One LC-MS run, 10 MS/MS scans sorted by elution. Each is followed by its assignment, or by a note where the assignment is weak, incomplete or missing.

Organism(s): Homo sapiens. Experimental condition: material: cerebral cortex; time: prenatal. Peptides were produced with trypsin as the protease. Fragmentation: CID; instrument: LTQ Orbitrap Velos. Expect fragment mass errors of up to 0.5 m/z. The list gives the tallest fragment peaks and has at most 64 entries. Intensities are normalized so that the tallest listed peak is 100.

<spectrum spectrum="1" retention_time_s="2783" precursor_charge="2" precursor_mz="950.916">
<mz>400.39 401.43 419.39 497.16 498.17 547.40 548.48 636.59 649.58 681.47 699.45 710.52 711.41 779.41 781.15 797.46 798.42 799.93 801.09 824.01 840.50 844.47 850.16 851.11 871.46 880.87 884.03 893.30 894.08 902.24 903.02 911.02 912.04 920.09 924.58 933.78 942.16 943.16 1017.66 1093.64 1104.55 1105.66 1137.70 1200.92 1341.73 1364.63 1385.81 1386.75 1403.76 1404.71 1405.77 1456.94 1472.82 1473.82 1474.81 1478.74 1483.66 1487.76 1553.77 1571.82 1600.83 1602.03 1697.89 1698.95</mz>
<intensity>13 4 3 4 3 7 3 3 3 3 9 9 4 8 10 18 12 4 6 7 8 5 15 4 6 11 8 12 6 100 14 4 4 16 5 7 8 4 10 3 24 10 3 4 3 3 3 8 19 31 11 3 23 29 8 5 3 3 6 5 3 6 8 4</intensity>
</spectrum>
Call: TTKS[+79.9663]PSDSGYSYETIGK
P(correct): 95%
Elemental formula: C78H122N19O34P; Cleavages seen: 7 of 16; Protein match: Microtubule-associated protein 1B (MAP1B, P46821); Observed mass: 1899.817 Da
Ions assigned: 547.40 = y5, 710.52 = y6 +Y, 1017.66 = y9 +GYS, 1403.76 = y13, 850.16 = y15²⁺ +KS[+79.9663], 1483.66 = b13, 1697.89 = b15 +TI, 1386.75 = y13-NH3, 1472.82 = y14-H3PO4, 1553.77 = y14-NH3, 1600.83 = y15-H3PO4, 699.45 = b7-H3PO4, 779.41 = b7-H2O, 924.58 = b9-NH3, 1093.64 = b11-H3PO4, 400.39 = b4-H3PO4 or y4-H2O, 797.46 = b7 or y7, 1104.55 = b10 or y10, 902.24 = p-H3PO4²⁺, 942.16 = p-H2O²⁺, 548.48 = y5+i, 711.41 = y6+i

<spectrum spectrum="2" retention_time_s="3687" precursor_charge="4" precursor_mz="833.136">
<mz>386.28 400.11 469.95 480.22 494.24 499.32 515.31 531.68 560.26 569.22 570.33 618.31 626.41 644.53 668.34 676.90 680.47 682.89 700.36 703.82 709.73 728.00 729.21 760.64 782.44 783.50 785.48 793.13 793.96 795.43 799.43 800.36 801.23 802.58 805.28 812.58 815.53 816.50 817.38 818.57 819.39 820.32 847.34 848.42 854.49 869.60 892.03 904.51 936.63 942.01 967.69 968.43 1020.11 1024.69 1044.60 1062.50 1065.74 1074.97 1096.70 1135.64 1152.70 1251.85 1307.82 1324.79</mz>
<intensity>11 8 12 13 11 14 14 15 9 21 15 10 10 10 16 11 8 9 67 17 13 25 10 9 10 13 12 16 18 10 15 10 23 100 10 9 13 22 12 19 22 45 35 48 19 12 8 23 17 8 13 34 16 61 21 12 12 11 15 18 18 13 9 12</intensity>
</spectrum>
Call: unassigned
Observed mass: 3328.515 Da

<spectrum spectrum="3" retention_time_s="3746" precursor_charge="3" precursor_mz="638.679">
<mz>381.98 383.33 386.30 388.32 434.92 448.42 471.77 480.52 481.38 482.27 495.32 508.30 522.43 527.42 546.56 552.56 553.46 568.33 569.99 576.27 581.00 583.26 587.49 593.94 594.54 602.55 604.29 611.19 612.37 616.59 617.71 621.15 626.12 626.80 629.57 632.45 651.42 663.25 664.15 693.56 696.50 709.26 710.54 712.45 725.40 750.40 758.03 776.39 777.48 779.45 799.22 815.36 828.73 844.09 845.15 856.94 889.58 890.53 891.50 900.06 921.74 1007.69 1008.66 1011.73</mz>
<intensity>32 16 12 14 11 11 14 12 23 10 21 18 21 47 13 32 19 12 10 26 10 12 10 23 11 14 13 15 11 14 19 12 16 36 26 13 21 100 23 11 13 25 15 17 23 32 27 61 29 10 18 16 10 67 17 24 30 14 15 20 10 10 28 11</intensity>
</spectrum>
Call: QVGN[+0.9840]VTKPTVIISQEGDK
P(correct): 95%
Elemental formula: C82H140N22O30; Cleavages seen: 8 of 17; Protein match: Fatty acid-binding protein, brain (FABP7, O15540); Observed mass: 1913.015 Da
Ions assigned: 576.27 = y5, 663.25 = y6 +S, 776.39 = y7 +I, 889.58 = y8 +I, 593.94 = y11²⁺ +PTV, 758.03 = y14²⁺ +VTK, 815.36 = y15²⁺ +N[+0.9840], 844.09 = y16²⁺ +G, 569.99 = b11²⁺, 626.80 = b12²⁺ +I, 664.15 = y6+i, 777.48 = y7+i, 890.53 = y8+i

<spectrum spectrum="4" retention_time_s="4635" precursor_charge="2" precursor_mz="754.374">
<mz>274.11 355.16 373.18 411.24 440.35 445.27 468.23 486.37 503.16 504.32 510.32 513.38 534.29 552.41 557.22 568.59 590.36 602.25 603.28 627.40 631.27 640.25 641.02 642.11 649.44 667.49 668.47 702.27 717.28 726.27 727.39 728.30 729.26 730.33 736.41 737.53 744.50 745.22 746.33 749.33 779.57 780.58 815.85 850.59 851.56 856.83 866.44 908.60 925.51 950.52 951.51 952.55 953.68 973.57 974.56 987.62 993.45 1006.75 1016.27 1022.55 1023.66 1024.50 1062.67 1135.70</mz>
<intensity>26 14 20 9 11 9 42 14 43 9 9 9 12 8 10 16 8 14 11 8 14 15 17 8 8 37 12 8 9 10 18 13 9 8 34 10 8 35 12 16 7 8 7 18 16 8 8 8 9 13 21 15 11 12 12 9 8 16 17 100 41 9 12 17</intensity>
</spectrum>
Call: DLGSLN[+0.9840]GTFVNDVR
P(correct): 95%
Elemental formula: C64H102N18O24; Cleavages seen: 7 of 13; Protein match: Centrosomal protein of 170 kDa (CEP170, Q5SW79); Observed mass: 1506.733 Da
Ions assigned: 274.11 = y2 +VR, 503.16 = y4 +ND, 602.25 = y5 +V, 749.33 = y6 +F, 850.59 = y7 +T, 1022.55 = y9 +N[+0.9840]G, 1135.70 = y10 +L, 568.59 = y10²⁺, 373.18 = b4, 486.37 = b5 +L, 355.16 = b4-H2O, 468.23 = b5-H2O, 987.62 = b10-H2O, 640.25 = b7-H2O or y12²⁺, 745.22 = p-H2O²⁺, 504.32 = y4+i, 1023.66 = y9+i

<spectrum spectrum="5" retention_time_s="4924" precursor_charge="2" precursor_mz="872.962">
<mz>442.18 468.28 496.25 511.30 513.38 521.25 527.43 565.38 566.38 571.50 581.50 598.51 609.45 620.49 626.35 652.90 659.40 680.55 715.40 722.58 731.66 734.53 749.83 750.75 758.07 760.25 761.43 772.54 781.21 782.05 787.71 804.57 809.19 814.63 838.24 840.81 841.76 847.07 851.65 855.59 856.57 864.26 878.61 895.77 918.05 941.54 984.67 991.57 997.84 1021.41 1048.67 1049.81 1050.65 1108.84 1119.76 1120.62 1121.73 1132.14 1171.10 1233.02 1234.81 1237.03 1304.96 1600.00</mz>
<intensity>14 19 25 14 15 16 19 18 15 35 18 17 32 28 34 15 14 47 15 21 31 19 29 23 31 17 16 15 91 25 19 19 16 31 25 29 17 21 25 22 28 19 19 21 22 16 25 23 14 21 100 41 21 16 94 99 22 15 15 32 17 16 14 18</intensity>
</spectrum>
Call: LAVN[+0.9840]NIAGIEEVNM[+15.9949]IK
P(correct): 60%
Also possible: LAVNN[+0.9840]IAGIEEVNM[+15.9949]IK (40%)
The fragments leave the site open.
Protein match: Transcription factor BTF3 homolog 4 (BTF3L4, Q96K17); Observed mass: 1743.909 Da
Ions assigned, taking the likeliest candidate: 521.25 = y4, 620.49 = y5 +V, 878.61 = y7 +EE, 991.57 = y8 +I, 1048.67 = y9 +G, 1119.76 = y10 +A, 1233.02 = y11 +I, 731.66 = y13²⁺ +N[+0.9840]N, 781.21 = y14²⁺ +V, 513.38 = b5, 626.35 = b6 +I, 609.45 = b6-NH3, 680.55 = b7-NH3, 598.51 = a6, 496.25 = b5-NH3 or y8²⁺, 864.26 = p-H2O²⁺, 1049.81 = y9+i

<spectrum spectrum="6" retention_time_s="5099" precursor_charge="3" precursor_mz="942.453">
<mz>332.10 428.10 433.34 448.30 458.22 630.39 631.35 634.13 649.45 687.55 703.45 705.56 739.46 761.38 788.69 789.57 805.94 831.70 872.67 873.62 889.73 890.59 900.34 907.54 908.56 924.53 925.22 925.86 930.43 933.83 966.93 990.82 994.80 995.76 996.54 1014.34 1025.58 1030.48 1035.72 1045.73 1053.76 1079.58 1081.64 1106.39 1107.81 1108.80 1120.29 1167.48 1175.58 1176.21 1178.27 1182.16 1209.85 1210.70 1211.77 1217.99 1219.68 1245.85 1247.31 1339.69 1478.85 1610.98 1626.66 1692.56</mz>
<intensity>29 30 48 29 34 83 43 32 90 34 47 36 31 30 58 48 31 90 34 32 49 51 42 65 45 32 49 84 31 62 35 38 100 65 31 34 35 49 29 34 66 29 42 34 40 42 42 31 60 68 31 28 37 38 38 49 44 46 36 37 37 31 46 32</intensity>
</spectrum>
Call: TSSLSPGLNTSN[+0.9840]GDGSETETTSAILASVK
P(correct): 60%
Also possible: TSSLSPGLN[+0.9840]TSNGDGSETETTSAILASVK (25%)
The fragments leave the site open.
Observed mass: 2824.337 Da
Ions assigned, taking the likeliest candidate: 788.69 = y8, 889.73 = y9 +T, 990.82 = y10 +T, 1175.58 = y24²⁺, 1045.73 = b11, 1247.31 = b26²⁺, 448.30 = a5, 630.39 = b7 or y6

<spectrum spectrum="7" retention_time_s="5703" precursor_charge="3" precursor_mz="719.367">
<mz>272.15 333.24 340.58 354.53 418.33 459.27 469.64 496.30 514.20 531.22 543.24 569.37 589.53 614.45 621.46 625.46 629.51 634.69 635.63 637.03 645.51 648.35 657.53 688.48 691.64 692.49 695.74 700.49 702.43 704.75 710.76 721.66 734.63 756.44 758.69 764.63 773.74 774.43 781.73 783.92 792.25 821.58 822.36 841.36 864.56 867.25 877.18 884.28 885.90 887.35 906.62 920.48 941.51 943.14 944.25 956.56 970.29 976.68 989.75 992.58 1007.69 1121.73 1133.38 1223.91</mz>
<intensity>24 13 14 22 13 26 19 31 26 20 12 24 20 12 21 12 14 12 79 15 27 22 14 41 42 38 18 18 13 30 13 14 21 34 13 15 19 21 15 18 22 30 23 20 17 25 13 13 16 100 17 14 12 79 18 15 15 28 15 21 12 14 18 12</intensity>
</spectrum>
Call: AAELEMELN[+0.9840]EHSLVIDTLK
P(correct): 90%
Elemental formula: C93H154N22O34S; Cleavages seen: 8 of 18; Protein match: Prefoldin subunit 2 (PFDN2, Q9UHV9); Observed mass: 2155.079 Da
Ions assigned: 589.53 = y5, 688.48 = y6 +V, 635.63 = y11²⁺, 691.64 = y12²⁺ +L, 756.44 = y13²⁺ +E, 943.14 = y16²⁺ +LEM, 1007.69 = y17²⁺ +E, 272.15 = b3 +AAE, 514.20 = b5 +LE, 645.51 = b6 +M, 774.43 = b7 +E, 887.35 = b8 +L, 459.27 = y4-NH3, 496.30 = b5-H2O

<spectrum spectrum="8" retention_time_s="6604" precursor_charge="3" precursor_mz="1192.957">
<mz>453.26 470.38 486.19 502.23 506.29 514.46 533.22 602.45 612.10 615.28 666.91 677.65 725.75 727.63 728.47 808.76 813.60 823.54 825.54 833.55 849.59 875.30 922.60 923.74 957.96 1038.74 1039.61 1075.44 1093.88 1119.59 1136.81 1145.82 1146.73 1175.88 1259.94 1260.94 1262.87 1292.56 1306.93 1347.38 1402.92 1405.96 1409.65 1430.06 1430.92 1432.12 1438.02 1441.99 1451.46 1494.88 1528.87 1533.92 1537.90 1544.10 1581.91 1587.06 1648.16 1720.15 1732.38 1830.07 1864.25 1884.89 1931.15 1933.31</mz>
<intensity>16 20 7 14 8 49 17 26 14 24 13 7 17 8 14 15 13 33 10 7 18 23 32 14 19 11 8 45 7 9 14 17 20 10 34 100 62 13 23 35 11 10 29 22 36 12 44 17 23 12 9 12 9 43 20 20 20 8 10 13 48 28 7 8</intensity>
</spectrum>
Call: FAAEEFKVPAATSAIITNDGIGINPAQ[+0.9840]TAGNVFLK
P(correct): 40%
Also possible: FAAEEFKVPAATSAIITNDGIGIN[+0.9840]PAQTAGNVFLK (35%); FAAEEFKVPAATSAIITN[+0.9840]DGIGINPAQTAGNVFLK (5%)
The fragments leave the site open.
Observed mass: 3575.849 Da
Ions assigned, taking the likeliest candidate: 677.65 = y6, 849.59 = y8 +TA, 1146.73 = y11 +PAQ[+0.9840], 1260.94 = y12 +N, 1430.92 = y14 +GI, 1544.10 = y15 +I, 1830.07 = y18 +NDG, 1931.15 = y19 +T, 823.54 = b7, 922.60 = b8 +V, 1262.87 = b12, 1533.92 = b15 +SAI, 602.45 = y5-H2O, 1402.92 = b14-H2O, 1093.88 = b22-H2O²⁺, 1720.15 = a17, 1441.99 = y29²⁺ or b29-H2O²⁺, 923.74 = b8+i, 1432.12 = y14+i

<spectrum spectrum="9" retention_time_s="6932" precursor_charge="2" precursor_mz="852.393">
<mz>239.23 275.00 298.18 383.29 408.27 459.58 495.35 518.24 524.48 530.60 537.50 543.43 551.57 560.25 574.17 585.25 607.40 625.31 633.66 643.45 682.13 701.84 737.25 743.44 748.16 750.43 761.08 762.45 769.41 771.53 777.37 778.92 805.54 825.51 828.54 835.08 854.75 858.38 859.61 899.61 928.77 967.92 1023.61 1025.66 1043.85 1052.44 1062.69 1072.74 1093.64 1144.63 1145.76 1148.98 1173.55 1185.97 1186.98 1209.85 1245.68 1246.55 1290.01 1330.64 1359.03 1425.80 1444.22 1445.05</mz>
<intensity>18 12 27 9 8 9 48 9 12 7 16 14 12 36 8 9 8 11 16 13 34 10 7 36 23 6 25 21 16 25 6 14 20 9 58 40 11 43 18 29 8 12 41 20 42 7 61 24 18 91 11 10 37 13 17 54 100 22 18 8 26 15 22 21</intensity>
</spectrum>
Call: SEEITTGSAWFSFLE
P(correct): 99%
Elemental formula: C78H110N16O27; Cleavages seen: 9 of 14; Protein match: Astrocytic phosphoprotein PEA-15 (PEA15, Q15121); Observed mass: 1702.771 Da; Cleavage: one end was not made by the enzyme
Ions assigned: 408.27 = y3 +FLE, 495.35 = y4 +S, 828.54 = y6 +WF, 899.61 = y7 +A, 1043.85 = y9 +GS, 1144.63 = y10 +T, 1245.68 = y11 +T, 1359.03 = y12 +I, 459.58 = b4, 560.25 = b5 +T, 805.54 = b8 +TGS, 1062.69 = b10 +AW, 1209.85 = b11 +F, 1025.66 = y9-H2O, 643.45 = b6-H2O, 1425.80 = b13-H2O, 777.37 = a8, 1145.76 = y10+i, 1246.55 = y11+i

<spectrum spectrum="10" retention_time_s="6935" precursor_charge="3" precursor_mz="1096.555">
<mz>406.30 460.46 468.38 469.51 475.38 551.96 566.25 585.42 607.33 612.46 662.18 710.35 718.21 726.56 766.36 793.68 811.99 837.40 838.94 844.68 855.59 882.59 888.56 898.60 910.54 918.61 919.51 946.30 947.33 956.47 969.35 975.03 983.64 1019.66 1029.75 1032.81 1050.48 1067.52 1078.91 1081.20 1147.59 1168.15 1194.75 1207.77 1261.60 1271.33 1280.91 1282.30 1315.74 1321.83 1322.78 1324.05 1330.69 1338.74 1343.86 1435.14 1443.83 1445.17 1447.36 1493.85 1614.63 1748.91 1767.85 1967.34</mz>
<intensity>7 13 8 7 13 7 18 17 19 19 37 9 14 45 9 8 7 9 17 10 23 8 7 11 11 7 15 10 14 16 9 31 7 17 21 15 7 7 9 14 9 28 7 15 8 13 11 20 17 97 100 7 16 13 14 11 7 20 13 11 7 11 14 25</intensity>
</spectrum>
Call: KLDLDNSGSLSVEEFMSLPELQQ[+0.9840]NPLVQR
P(correct): 60%
Also possible: KLDLDNSGSLSVEEFMSLPELQQN[+0.9840]PLVQR (20%)
The fragments leave the site open.
Protein match: Calcineurin subunit B type 1 (PPP3R1, P63098); Observed mass: 3286.643 Da
Ions assigned, taking the likeliest candidate: 612.46 = y5, 726.56 = y6 +N, 855.59 = y7 +Q[+0.9840], 983.64 = y8 +Q, 1322.78 = y11 +PEL, 662.18 = y11²⁺, 585.42 = b5, 1338.74 = b24²⁺, 1443.83 = b26²⁺ +PL, 1207.77 = y10-H2O, 1748.91 = b16-NH3